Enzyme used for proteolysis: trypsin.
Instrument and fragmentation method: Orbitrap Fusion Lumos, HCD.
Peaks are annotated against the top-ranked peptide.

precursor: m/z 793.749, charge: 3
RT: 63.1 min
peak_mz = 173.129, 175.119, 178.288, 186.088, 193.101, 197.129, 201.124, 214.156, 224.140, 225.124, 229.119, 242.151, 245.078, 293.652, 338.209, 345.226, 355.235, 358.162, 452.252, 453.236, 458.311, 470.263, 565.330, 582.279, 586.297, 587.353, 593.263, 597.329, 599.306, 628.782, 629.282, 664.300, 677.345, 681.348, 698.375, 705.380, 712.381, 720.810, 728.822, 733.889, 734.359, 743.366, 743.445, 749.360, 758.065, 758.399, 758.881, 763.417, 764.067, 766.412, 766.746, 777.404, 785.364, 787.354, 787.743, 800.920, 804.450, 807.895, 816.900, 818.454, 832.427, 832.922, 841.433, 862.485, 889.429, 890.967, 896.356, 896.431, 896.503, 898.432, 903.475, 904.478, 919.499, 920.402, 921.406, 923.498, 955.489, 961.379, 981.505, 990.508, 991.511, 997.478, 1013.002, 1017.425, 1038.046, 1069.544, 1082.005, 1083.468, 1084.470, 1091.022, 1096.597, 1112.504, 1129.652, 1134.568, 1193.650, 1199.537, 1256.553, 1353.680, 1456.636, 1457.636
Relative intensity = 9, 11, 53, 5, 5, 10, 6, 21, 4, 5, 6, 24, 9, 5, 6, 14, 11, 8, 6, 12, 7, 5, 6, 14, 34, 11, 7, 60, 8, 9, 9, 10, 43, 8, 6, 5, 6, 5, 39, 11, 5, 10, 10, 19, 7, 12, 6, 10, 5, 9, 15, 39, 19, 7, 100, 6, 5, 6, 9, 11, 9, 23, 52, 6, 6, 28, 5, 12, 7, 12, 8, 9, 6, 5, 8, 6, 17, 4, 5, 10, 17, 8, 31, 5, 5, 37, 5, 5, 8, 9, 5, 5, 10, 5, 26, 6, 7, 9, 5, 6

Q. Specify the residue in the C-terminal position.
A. Arginine, symbol R.

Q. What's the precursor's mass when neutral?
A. Taking the proton mass 1.00728 off the m/z and then multiplying by 3 gives 2378.225 Da.

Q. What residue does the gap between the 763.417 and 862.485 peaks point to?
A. The residue mass of valine (V) is 99.068, which matches the gap of 99.068.

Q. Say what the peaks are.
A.
173.13	internal-SI-CO
175.12	y1+
201.12	internal-SI
214.16	a2+
224.14	b2-H2O+
225.12	b2-NH3+
229.12	internal-LD
242.15	b2+
245.08	internal-DE
338.21	b3-NH3+
355.24	b3+
358.16	internal-LDE
452.25	b4-H2O+
453.24	b4-NH3+
470.26	b4+
565.33	y10-CH4SO++
582.28	b5-NH3+
597.33	y10++
599.31	b5+
677.35	y11++
681.35	b6-NH3+
698.38	b6+
733.89	y12++
763.42	y6+
777.40	y13++
787.74	prec-H2O+++
832.43	y14-H2O++
832.92	y14-NH3++
841.43	y14++
862.49	y7+
890.97	y15++
955.49	y16++
1013.00	y17++
1069.54	y18++
1096.60	y9+
1129.65	y10-CH4SO+
1193.65	y10+
1353.68	y11+

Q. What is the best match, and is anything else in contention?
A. QLLDEVQSIC(+57.02)PPHVTIM(+15.99)QVR (very strong, 99%)

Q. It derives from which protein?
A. UTP--glucose-1-phosphate uridylyltransferase (galU, P0AEP5), residues 89 to 108.